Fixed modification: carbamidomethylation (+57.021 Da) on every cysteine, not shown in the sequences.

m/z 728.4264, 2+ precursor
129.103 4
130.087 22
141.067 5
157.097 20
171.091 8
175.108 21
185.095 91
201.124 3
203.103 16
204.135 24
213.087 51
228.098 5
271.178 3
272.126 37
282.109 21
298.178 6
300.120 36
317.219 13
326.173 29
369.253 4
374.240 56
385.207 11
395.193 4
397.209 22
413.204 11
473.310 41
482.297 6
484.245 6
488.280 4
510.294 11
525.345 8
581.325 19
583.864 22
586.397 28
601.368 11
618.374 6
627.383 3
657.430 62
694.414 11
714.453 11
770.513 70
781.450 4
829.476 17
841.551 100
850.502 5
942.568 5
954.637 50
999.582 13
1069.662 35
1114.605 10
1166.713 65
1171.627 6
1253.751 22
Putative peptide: TTSPDIALAIVGLGK, almost certain, 99%
Formula: C65H114N16O21; Calculated monoisotopic mass: 1454.8344 Da; Share of listed intensity explained: 85%; Bond coverage: 12 of 14; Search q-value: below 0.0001; Measured neutral mass: 1454.838 Da; Order taken from the database: G14-K15
Peaks accounted for: 129.103 y1-18, 130.087 y1-17, 157.097 int VG, 175.108 a2, 185.095 b2-18, 203.103 b2, 204.135 y2, 213.087 int PD, 272.126 b3-18, 282.109 int SPD-18, 300.120 int SPD, 317.219 y3, 326.173 int PDI, 369.253 int IALA, 374.240 y4, 397.209 int PDIA, 413.204 int SPDI, 473.310 y5, 510.294 int PDIAL, 583.864 y12^2, 586.397 y6, 618.374 y13-18^2, 627.383 y13^2, 657.430 y7, 770.513 y8, 841.551 y9, 954.637 y10, 1069.662 y11, 1166.713 y12, 1253.751 y13

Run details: The sample material stems from Brucella abortus. Sample conditions: strain: 104-M; material: cells. Cleavage enzyme: trypsin. Mass spectrometer used: Q Exactive.